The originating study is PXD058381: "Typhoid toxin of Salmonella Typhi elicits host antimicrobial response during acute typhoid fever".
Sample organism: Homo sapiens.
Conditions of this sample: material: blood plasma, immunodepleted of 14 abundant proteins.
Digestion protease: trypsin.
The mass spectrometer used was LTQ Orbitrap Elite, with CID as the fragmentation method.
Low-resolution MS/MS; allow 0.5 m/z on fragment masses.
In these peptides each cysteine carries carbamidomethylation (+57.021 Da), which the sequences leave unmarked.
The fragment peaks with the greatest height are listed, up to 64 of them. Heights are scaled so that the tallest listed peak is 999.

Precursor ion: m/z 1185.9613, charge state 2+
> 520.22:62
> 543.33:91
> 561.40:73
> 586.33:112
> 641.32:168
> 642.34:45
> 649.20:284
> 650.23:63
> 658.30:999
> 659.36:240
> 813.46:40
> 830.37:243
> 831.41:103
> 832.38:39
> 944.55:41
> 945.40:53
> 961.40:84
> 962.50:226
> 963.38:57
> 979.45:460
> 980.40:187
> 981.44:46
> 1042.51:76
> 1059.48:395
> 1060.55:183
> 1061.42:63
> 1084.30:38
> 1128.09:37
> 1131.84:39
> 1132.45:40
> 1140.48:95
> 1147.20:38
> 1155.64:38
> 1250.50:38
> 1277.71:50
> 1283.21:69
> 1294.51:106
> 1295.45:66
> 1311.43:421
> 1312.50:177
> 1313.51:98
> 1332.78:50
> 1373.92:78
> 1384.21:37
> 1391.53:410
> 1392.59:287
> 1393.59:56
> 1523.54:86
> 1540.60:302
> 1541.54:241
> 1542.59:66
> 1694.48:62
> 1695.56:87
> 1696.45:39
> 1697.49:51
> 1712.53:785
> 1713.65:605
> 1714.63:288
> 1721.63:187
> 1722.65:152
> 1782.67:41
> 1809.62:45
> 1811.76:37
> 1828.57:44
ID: RLLCN(+0.98)GDNDCGDQSDEANCR selected as M+1
Estimated confidence: 80%
Next best: RLLCN(+0.98)GDNDCGDQ(+0.98)SDEANCR (confidence 5%); anything else (confidence 15%)
From protein: Complement component C8 beta chain (C8B, P07358)
Measured neutral mass: 2369.908 Da (M+1 peak)
Peak labels under the best match: b5 at 658.30; y15 at 1712.53; y15 M+1 at 1713.65; y8 at 979.45; y11 at 1311.43; b12 at 1391.53; b9 at 1059.48; y13 at 1540.60; b12 M+1 at 1392.59; y5 at 649.20; b7 at 830.37; y13 M+1 at 1541.54; b5 M+1 at 659.36; b15 at 1721.63; y8 M+1 at 980.40; b9 M+1 at 1060.55; y11 M+1 at 1312.50; b5-NH3 at 641.32; b15 M+1 at 1722.65; y11-NH3 at 1294.51; b7 M+1 at 831.41; b4 at 543.33; y15-NH3 at 1695.56; y13-NH3 at 1523.54; y8-H2O or b17(2+) at 961.40; y11-NH3 M+1 at 1295.45; y5 M+1 at 650.23; y15-H2O at 1694.48; y4 at 520.22; y16-H2O at 1809.62; b5-NH3 M+1 at 642.34; b8 at 944.55; b7-NH3 at 813.46; y15-NH3 M+1 at 1696.45